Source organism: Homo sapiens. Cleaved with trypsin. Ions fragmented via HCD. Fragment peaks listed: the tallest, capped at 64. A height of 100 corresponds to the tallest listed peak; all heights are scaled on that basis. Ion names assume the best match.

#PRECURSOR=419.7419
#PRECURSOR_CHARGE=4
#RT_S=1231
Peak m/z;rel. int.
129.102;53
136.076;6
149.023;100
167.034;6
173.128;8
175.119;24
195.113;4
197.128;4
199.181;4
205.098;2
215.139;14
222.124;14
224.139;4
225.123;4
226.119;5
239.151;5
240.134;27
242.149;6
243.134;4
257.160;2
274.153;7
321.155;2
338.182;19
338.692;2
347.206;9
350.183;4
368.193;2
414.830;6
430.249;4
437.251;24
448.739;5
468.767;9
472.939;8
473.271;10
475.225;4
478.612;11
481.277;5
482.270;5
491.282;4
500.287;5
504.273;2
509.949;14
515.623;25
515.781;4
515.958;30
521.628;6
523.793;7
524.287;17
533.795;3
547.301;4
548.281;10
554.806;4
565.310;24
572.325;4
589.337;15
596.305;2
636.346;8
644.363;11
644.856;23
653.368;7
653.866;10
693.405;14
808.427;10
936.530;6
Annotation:
- 175.12: y1
- 338.18: y2
- 437.25: y3
- 565.31: y4
- 693.41: y5
- 347.21: y5^2
- 808.43: y6
- 936.53: y7
- 468.77: y7^2
- 589.34: y9^2
- 653.37: y10^2
- 478.61: y11^3
- 521.63: y12^3
- 243.13: b2
- 321.16: y2-17
- 547.30: y4-18
- 548.28: y4-17
- 338.69: y5-17^2
- 523.79: y8-18^2
- 524.29: y8-17^2
- 644.36: y10-18^2
- 644.86: y10-17^2
- 225.12: b2-18
- 481.28: b4-18
- 215.14: a2
- 242.15: internal QL
- 257.16: internal KQ
- 136.08: immonium Y
- 653.87: y10^2 M+1
Top candidate: IEKQLQKDKQVYR
Posterior probability: 0.99
PTMs: none
Formula: C74H126N22O22
Mass error: -1.9 ppm
Share of listed intensity explained: 43%
Protein: Guanine nucleotide-binding protein G(s) subunit alpha isoforms short (GNAS, P63092)
Location: 26-38
Observed mass: 1674.938 Da